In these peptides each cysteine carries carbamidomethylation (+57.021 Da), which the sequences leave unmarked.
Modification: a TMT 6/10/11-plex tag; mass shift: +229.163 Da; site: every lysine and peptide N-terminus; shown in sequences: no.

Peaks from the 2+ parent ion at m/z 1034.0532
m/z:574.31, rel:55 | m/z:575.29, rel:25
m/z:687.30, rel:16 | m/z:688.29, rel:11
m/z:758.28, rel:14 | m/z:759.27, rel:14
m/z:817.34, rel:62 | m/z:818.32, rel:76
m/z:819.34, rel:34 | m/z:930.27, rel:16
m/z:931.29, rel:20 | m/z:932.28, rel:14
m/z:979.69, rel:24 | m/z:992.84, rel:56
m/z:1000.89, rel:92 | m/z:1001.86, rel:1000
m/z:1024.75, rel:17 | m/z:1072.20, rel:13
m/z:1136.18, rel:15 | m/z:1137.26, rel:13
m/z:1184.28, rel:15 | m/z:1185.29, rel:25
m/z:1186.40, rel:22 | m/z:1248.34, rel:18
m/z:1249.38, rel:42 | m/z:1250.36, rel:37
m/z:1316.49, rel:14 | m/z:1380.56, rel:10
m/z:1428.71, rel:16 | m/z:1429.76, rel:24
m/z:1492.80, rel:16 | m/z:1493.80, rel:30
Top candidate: KMTSTM[Oxidation]PELNPTSR
ID confidence: possible
Peaks accounted for: 574.31 [y5], 575.29 [y5+i], 687.30 [y6], 979.69 [a5], 1493.80 [b9]

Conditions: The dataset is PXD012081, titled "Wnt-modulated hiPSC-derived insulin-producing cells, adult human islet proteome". Sample organism: Homo sapiens. The study tests whether modulating Wnt signalling (WNT3A, WNT4, WNT5A, WNT5B, WNT5A plus WNT5B, or the tankyrase inhibitor G007-LK) helps hiPSC-derived stage 7 insulin-producing cells mature toward adult human islets. Cells from three hiPSC lines at stages S6, S7 day 7, S7 day 14 and Wnt-modulated S7 cells, together with pooled adult human islets, were compared by TMT 11-plex global proteomics. Each LC-MS run is one basic-pH fraction of a multiplexed pool, so each run holds all conditions. Experimental condition: run type: fraction series; material: hiPSC-derived pancreatic endocrine cells and adult pancreatic islets (mixed in TMT pool); extract: basic pH reversed-phase peptide fraction. The peptides come from proteins digested with trypsin. Fragmentation by CID; spectra measured on Orbitrap Fusion. Fragment masses are of low resolution, good to about 0.5 m/z.